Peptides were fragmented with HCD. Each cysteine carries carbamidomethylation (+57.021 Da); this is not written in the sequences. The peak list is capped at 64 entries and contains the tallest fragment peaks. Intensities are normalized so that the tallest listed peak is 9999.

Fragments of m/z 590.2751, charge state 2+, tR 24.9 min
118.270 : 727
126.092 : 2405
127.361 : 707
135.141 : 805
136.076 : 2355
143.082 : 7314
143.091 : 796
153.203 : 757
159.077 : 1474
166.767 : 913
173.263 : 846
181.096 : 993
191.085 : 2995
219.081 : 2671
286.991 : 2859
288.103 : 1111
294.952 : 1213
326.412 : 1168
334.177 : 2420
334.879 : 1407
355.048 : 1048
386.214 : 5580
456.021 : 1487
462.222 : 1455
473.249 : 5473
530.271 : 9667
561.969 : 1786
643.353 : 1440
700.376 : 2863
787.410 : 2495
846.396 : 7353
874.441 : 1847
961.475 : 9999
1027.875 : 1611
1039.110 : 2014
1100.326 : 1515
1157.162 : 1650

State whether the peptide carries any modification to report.
None to report.

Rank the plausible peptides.
SMSSSGLGSPNR [99%]

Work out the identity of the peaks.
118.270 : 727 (?)
126.092 : 2405 (?)
127.361 : 707 (?)
135.141 : 805 (?)
136.076 : 2355 (?)
143.082 : 7314 (?)
143.091 : 796 (?)
153.203 : 757 (?)
159.077 : 1474 (?)
166.767 : 913 (?)
173.263 : 846 (?)
181.096 : 993 (?)
191.085 : 2995 (a2)
219.081 : 2671 (b2)
286.991 : 2859 (?)
288.103 : 1111 (b3-H2O)
294.952 : 1213 (?)
326.412 : 1168 (?)
334.177 : 2420 (?)
334.879 : 1407 (?)
355.048 : 1048 (?)
386.214 : 5580 (y3)
456.021 : 1487 (?)
462.222 : 1455 (?)
473.249 : 5473 (y4)
530.271 : 9667 (y5)
561.969 : 1786 (?)
643.353 : 1440 (y6)
700.376 : 2863 (y7)
787.410 : 2495 (y8)
846.396 : 7353 (?)
874.441 : 1847 (y9)
961.475 : 9999 (y10)
1027.875 : 1611 (?)
1039.110 : 2014 (?)
1100.326 : 1515 (?)
1157.162 : 1650 (?)

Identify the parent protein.
CCR4-NOT transcription complex subunit 2 (CNOT2, Q9NZN8), residues 157 to 168.

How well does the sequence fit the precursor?
A theoretical m/z of 590.2748 puts the error at +0.6 ppm.